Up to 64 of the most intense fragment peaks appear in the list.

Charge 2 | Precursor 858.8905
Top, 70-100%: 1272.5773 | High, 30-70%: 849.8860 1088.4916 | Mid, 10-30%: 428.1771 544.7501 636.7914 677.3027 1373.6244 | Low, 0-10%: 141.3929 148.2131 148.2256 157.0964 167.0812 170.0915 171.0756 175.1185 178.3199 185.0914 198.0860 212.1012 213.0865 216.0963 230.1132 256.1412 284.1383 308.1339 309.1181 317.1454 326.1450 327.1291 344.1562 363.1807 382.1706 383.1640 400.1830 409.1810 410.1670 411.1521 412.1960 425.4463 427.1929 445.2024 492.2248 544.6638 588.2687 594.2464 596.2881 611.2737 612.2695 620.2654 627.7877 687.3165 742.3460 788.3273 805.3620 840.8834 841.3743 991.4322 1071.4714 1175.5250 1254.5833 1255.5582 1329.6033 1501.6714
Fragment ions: 175.12 is y1, 363.18 is y3, 492.22 is y4, 677.30 is y6, 805.36 is y7, 991.43 is y8, 1088.49 is y9, 544.75 is y9++, 1175.53 is y10, 588.27 is y10++, 1272.58 is y11, 636.79 is y11++, 1373.62 is y12, 687.32 is y12++, 1501.67 is y13, 216.10 is b2, 344.16 is b3, 445.20 is b4, 788.33 is y7-NH3, 1071.47 is y9-NH3, 1255.56 is y11-NH3, 627.79 is y11-H2O++, 742.35 is y13-H2O++, 198.09 is b2-H2O, 326.15 is b3-H2O, 327.13 is b3-NH3, 427.19 is b4-H2O, 428.18 is b4-NH3, 611.27 is b6-H2O, 849.89 is prec-H2O++, 157.10 is PS-CO internal, 167.08 is PS-H2O internal, 185.09 is PS internal, 212.10 is QT-H2O internal, 230.11 is QT internal, 284.14 is PW internal, 317.15 is SQT internal, 412.20 is PWQ internal
Best match: QSQTPSPWQGQEGMR, probability 0.99
Precursor mass error: -1.2 ppm
Source protein: Uncharacterized protein (AAT19DRAFT_9663, A0A2T0A2T0)
Location: 196-210
Organism: Rhodotorula toruloides
Neutral mass: 1715.766 Da
Residues whose order the peaks leave open: Q1-S2, G10-Q11, G13-M14

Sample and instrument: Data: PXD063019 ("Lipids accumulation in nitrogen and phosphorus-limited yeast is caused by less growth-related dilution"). Species listed for the study: Yarrowia lipolytica and Rhodotorula toruloides. Sample details: strain: IFO0880; material: cells; method: label-free data-dependent acquisition, Orbitrap Fusion Lumos. enzyme=trypsin. Fragmentation used: HCD.